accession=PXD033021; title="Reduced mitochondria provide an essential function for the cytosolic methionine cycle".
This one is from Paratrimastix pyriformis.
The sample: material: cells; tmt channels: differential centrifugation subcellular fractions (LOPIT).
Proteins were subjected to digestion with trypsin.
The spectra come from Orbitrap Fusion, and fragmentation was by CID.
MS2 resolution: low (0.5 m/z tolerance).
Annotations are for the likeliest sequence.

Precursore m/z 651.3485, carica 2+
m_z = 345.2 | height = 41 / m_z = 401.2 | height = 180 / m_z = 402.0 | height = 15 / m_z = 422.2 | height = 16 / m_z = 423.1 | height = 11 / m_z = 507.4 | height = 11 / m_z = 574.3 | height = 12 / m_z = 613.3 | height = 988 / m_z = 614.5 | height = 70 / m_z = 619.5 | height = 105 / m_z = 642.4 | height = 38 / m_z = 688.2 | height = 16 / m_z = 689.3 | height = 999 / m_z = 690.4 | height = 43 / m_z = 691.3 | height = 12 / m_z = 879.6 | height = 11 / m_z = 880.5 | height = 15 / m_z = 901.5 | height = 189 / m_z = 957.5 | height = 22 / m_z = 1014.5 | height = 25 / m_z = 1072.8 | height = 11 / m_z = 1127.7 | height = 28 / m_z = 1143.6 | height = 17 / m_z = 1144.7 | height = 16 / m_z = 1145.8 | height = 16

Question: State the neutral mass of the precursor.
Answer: 1300.682 Da, where the mass equals 2 times (m/z − 1.00728).

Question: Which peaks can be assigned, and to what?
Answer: y3 +LIR = 401.2 | y5 +PD = 613.3 | y8 +QTD = 957.5 | b1 +(tmt)-D = 345.2 | b3 +QT = 574.3 | b4 +D = 689.3 | b6 +PD = 901.5 | b7 +L = 1014.5 | b8 +I = 1127.7 | precursor-H2O++ = 642.4 | y5 13C = 614.5 | b4 13C = 690.4

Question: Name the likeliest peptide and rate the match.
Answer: (tmt)-DQTDPDLIR
Confidence: very high, 99%

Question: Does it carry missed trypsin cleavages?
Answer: No site was missed.

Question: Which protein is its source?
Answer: Alpha amylase (PAPYR_4149, A0ABQ8UMR9), residues 84 to 92.

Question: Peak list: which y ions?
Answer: y3, y5 and y8.

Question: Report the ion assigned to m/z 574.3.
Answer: The signal at m/z 574.3 corresponds to b3, namely the first 3 residues (DQT), charge 1+.